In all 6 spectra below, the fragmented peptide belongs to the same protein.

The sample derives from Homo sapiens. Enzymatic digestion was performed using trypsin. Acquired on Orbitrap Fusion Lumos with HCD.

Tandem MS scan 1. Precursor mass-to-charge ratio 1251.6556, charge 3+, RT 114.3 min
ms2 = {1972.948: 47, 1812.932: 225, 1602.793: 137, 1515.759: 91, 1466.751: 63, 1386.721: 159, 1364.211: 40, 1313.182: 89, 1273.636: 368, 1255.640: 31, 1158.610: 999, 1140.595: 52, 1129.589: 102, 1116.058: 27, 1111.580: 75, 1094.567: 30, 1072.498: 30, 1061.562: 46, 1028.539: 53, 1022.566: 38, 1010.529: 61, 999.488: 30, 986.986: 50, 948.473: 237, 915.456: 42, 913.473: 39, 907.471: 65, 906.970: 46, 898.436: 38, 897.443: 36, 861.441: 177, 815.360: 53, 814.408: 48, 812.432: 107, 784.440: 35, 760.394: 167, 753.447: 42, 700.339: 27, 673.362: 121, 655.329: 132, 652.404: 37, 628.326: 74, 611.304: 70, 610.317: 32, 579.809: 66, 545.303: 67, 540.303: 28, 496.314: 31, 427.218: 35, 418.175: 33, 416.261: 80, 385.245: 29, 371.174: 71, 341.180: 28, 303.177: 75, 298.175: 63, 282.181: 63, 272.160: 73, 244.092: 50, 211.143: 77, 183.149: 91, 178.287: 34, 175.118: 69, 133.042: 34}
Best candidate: SAILNEWTLTPLALSGLC[Carbamidomethyl]PLSELDPLSTSGAELQR
Reliability: high
Labelled peaks:
175.118: y1
303.177: y2
416.261: y3
545.303: y4
673.362: y6
760.394: y7
861.441: y8
948.473: y9
1061.562: y10
1158.610: y11
579.809: y11++
1273.636: y12
1386.721: y13
1515.759: y14
1602.793: y15
1812.932: y17
906.970: y17++
1972.948: y18
986.986: y18++
272.160: b3
385.245: b4
628.326: b6
814.408: b7
915.456: b8
1028.539: b9
1129.589: b10
1140.595: y11-H2O
610.317: b6-H2O
611.304: b6-NH3
897.443: b8-H2O
898.436: b8-NH3
1010.529: b9-H2O
1111.580: b10-H2O
183.149: internal PL-CO
211.143: internal PL
244.092: internal NE
282.181: internal PLA
298.175: internal PLS
371.174: internal LC[Carbamidomethyl]P
418.175: internal SGLC[Carbamidomethyl]
427.218: internal PLSE
540.303: internal PLSEL
655.329: internal PLSELD
133.042: immonium C(cam)
907.471: y17++ isotope

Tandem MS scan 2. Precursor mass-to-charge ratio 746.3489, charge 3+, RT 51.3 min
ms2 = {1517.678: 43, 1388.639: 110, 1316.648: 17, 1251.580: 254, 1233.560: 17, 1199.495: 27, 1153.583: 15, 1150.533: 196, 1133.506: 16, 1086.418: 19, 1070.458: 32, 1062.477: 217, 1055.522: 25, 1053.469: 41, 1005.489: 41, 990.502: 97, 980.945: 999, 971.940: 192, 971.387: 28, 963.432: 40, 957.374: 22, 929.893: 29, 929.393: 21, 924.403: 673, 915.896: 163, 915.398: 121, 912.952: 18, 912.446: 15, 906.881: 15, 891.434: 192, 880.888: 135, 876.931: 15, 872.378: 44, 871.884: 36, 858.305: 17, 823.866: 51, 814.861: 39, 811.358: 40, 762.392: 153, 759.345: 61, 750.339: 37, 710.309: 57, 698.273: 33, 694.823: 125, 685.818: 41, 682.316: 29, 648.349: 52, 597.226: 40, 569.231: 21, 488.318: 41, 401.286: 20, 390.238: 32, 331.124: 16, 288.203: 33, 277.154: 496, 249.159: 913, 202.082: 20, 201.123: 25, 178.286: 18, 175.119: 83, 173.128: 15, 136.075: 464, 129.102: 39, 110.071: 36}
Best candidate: LYLSNEEHTC[Carbamidomethyl]VENC[Carbamidomethyl]SLLR
Reliability: high
Labelled peaks:
175.119: y1
288.203: y2
401.286: y3
488.318: y4
648.349: y5
762.392: y6
891.434: y7
990.502: y8
1150.533: y9
1251.580: y10
1388.639: y11
694.823: y11++
1517.678: y12
759.345: y12++
823.866: y13++
880.888: y14++
924.403: y15++
980.945: y16++
1062.477: y17++
277.154: b2
390.238: b3
1133.506: y9-NH3
1233.560: y10-H2O
685.818: y11-H2O++
750.339: y12-H2O++
814.861: y13-H2O++
871.884: y14-H2O++
872.378: y14-NH3++
915.398: y15-H2O++
915.896: y15-NH3++
971.940: y16-H2O++
1053.469: y17-H2O++
249.159: a2
173.128: internal LS-CO
201.123: internal LS
202.082: internal SN
331.124: internal SNE
110.071: immonium H
136.075: immonium Y

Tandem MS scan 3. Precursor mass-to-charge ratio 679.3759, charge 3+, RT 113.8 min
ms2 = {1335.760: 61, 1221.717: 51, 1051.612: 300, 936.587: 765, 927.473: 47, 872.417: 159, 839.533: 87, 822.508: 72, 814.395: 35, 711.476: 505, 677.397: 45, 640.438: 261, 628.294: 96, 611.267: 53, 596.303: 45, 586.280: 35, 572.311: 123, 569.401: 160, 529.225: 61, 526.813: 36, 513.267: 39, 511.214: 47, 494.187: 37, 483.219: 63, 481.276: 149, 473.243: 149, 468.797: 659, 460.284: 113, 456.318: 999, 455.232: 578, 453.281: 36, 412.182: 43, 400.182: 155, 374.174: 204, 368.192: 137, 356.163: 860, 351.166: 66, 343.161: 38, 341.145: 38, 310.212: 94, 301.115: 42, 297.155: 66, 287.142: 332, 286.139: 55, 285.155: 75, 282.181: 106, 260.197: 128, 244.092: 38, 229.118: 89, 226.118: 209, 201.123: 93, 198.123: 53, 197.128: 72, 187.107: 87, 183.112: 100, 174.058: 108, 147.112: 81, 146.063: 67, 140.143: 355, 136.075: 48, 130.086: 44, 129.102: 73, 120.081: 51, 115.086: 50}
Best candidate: [Acetyl]-MLSVVENGLDPQAAIPVIK
Reliability: high
Labelled peaks:
147.112: y1
260.197: y2
456.318: y4
569.401: y5
640.438: y6
711.476: y7
839.533: y8
936.587: y9
468.797: y9++
1051.612: y10
1221.717: y12
1335.760: y13
174.058: b1
287.142: b2
374.174: b3
473.243: b4
572.311: b5
872.417: b8
129.102: y1-H2O
130.086: y1-NH3
822.508: y8-NH3
460.284: y9-NH3++
356.163: b3-H2O
455.232: b4-H2O
146.063: a1
183.112: internal LS-H2O
187.107: internal SV
197.128: internal PV
198.123: internal PQ-CO
201.123: internal LS
226.118: internal PQ
229.118: internal VE
244.092: internal EN
282.181: internal AIP
285.155: internal NGL
286.139: internal GLD
297.155: internal PQA
301.115: internal ENG
310.212: internal IPV
341.145: internal DPQ
343.161: internal VEN
368.192: internal PQAA
400.182: internal VENG
412.182: internal DPQA
481.276: internal PQAAI

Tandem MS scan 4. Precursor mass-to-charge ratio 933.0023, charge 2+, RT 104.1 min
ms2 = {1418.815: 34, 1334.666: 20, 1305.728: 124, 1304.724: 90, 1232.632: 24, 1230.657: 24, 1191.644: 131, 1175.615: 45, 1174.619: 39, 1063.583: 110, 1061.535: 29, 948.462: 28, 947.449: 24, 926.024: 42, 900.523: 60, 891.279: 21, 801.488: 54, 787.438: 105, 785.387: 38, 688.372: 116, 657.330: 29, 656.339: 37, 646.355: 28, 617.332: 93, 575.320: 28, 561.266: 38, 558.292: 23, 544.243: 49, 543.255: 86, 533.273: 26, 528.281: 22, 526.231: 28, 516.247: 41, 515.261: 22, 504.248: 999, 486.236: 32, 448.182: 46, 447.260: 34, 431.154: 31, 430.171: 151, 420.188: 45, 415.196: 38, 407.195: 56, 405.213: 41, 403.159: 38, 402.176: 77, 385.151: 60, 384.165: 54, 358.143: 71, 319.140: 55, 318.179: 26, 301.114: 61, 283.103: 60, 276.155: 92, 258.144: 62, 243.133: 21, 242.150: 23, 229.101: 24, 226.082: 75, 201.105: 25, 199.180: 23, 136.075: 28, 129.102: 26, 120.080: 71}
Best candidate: ENGFLLQYLVAIPMEK
Reliability: high
Labelled peaks:
276.155: y2
407.195: y3
504.248: y4
617.332: y5
688.372: y6
787.438: y7
900.523: y8
1063.583: y9
1191.644: y10
1304.724: y11
301.114: b3
448.182: b4
561.266: b5
129.102: y1-H2O
258.144: y2-H2O
486.236: y4-H2O
1174.619: y10-NH3
226.082: b2-H2O
283.103: b3-H2O
430.171: b4-H2O
431.154: b4-NH3
543.255: b5-H2O
544.243: b5-NH3
656.339: b6-H2O
785.387: b7-NH3
1061.535: b9-NH3
1230.657: b11-H2O
420.188: a4
533.273: a5
201.105: internal PM-CO
229.101: internal PM
242.150: internal LQ
318.179: internal GFL
319.140: internal NGF
358.143: internal PME
405.213: internal LQY
447.260: internal YLVA
120.080: immonium F
136.075: immonium Y
1175.615: y10-NH3 isotope
1305.728: y11 isotope

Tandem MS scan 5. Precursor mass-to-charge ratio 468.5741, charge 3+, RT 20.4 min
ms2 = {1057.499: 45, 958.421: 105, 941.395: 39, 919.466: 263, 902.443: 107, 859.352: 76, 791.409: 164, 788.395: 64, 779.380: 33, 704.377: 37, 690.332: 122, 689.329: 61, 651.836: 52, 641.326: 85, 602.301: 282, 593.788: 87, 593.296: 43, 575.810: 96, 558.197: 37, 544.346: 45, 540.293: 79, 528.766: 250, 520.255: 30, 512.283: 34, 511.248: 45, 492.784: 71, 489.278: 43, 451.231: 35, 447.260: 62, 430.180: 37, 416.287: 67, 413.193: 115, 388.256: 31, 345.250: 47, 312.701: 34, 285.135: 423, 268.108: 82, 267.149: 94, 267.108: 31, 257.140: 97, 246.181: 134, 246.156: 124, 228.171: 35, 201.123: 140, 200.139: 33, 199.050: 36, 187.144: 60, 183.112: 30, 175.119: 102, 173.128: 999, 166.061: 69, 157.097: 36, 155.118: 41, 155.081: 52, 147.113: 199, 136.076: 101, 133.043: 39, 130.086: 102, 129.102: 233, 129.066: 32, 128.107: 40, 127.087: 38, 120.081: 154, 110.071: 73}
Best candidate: TVFHQSC[Carbamidomethyl]QAVVK
Reliability: high
Labelled peaks:
147.113: y1
246.181: y2
345.250: y3
173.128: y3++
416.287: y4
544.346: y5
704.377: y6
791.409: y7
919.466: y8
528.766: y9++
602.301: y10++
651.836: y11++
201.123: b2
129.102: y1-H2O
130.086: y1-NH3
228.171: y2-H2O
902.443: y8-NH3
451.231: y8-H2O++
520.255: y9-NH3++
593.296: y10-H2O++
593.788: y10-NH3++
183.112: b2-H2O
257.140: internal FH-CO
285.135: internal FH
413.193: internal FHQ
110.071: immonium H
120.081: immonium F
133.043: immonium C(cam)

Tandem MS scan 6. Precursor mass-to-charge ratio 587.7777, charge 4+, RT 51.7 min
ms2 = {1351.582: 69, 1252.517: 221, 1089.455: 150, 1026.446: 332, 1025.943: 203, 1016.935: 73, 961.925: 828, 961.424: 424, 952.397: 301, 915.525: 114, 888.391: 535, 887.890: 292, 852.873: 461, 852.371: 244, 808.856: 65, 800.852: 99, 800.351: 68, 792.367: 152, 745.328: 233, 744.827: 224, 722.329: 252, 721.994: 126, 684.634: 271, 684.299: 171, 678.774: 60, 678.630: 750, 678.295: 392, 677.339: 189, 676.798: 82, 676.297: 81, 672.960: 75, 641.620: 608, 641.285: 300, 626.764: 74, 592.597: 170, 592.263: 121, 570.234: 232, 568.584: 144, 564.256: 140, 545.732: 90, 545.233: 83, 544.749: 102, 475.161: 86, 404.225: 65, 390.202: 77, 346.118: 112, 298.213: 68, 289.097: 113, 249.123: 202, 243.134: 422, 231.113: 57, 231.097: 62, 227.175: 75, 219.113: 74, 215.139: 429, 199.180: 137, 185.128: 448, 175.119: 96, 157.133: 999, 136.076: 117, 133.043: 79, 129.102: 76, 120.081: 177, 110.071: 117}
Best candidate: ALIEFASQHVYHC[Carbamidomethyl]DLC[Carbamidomethyl]TQR
Reliability: high
Labelled peaks:
175.119: y1
404.225: y3
564.256: y4
677.339: y5
792.367: y6
952.397: y7
1089.455: y8
545.233: y8++
1252.517: y9
626.764: y9++
1351.582: y10
676.297: y10++
744.827: y11++
808.856: y12++
852.371: y13++
568.584: y13+++
887.890: y14++
592.263: y14+++
961.424: y15++
641.285: y15+++
1025.943: y16++
684.299: y16+++
721.994: y17+++
185.128: b2
298.213: b3
1016.935: y16-H2O++
157.133: a2
199.180: internal LI-CO
215.139: internal IE-CO
219.113: internal FA
227.175: internal LI
243.134: internal IE
390.202: internal IEF
110.071: immonium H
120.081: immonium F
133.043: immonium C(cam)
136.076: immonium Y
545.732: y8++ isotope
592.597: y14+++ isotope
641.620: y15+++ isotope
676.798: y10++ isotope
684.634: y16+++ isotope
722.329: y17+++ isotope
745.328: y11++ isotope
852.873: y13++ isotope
888.391: y14++ isotope
961.925: y15++ isotope
1026.446: y16++ isotope

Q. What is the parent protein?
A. Pleckstrin homology domain-containing family M member 1 (PLEKHM1, Q9Y4G2).

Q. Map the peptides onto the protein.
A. MLSVVENGLDPQAAIPVIK (1-19), SAILNEWTLTPLALSGLCPLSELDPLSTSGAELQR (182-216), LYLSNEEHTCVENCSLLR (564-581), ENGFLLQYLVAIPMEK (807-822), ALIEFASQHVYHCDLCTQR (979-997), TVFHQSCQAVVK (1026-1037).

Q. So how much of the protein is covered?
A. That is 119 of 1056 residues, so 11%.